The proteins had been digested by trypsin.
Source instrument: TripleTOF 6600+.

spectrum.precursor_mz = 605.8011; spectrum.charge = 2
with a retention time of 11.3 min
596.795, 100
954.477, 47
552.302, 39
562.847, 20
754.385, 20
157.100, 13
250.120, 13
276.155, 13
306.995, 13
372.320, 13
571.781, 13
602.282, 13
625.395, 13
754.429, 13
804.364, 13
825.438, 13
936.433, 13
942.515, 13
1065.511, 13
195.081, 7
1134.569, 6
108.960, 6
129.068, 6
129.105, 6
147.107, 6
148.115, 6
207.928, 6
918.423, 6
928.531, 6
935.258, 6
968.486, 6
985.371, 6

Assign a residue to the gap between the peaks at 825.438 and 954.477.
The separation is 129.039, consistent with glutamate (E) at residue mass 129.043.

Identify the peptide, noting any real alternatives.
* QQEATTYLEK	0.99

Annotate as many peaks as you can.
y2 276.155
y4 552.302
prec-18^2+ 596.795
y7 825.438
b8-17 918.423
y8 954.477
y9-17 1065.511